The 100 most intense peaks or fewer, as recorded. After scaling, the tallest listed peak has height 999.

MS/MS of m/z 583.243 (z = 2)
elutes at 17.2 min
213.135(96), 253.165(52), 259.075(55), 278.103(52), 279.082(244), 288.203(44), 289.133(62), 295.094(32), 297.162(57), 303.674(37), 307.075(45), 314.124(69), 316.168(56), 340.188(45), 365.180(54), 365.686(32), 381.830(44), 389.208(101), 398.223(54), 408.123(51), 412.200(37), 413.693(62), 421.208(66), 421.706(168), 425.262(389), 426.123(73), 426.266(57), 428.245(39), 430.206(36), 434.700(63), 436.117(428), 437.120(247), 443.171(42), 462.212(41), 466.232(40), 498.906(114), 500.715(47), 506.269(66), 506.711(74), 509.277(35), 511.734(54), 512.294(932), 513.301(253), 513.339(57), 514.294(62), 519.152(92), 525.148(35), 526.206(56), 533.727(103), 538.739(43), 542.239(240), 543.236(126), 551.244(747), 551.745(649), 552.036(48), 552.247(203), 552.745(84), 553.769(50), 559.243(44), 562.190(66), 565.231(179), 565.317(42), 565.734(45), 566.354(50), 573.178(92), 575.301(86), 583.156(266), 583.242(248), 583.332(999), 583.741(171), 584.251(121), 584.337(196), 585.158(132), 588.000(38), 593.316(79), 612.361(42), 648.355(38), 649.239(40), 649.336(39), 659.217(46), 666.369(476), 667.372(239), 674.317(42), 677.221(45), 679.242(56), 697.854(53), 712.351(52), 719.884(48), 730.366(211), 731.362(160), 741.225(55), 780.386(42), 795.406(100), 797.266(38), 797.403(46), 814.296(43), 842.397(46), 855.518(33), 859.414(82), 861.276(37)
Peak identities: 288.20 (y2+), 425.26 (y3+), 512.29 (y4+), 730.37 (y6+), 859.41 (y7+), 430.21 (y7++), 307.08 (b2+), 436.12 (b3+), 741.23 (b6+), 565.32 (y5-H2O+), 666.37 (y6-CH4SO+), 712.35 (y6-H2O+), 795.41 (y7-CH4SO+), 519.15 (b4-CH4SO+), 677.22 (b6-CH4SO+), 279.08 (a2+), 408.12 (a3+), 551.24 (precursor-CH4SO++), 583.24 (precursor++), 443.17 (int M[Oxidation]ASH), 426.27 (y3+ M+1), 437.12 (b3+ M+1), 513.30 (y4+ M+1), 551.75 (precursor-CH4SO++ M+1), 552.25 (precursor-CH4SO++ M+2), 552.75 (precursor-CH4SO++ M+3), 583.74 (precursor++ M+1), 667.37 (y6-CH4SO+ M+1)
Leading candidate: C[Pyro-carbamidomethyl]YEM[Oxidation]ASHLR
Chance of being right: 0.55
Also possible: other [0.45]
Precursor neutral mass: 1164.471 Da

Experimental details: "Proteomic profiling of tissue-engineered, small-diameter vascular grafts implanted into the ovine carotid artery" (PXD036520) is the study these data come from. Sample from Ovis aries. Proteomic profiling of biodegradable small-diameter tissue-engineered vascular grafts explanted from the sheep carotid artery after long-term implantation, to find molecular signatures of graft remodelling or failure. Grafts are compared with intact contralateral carotid arteries from the same animals. Protease: trypsin. Note that the instrument was timsTOF Pro.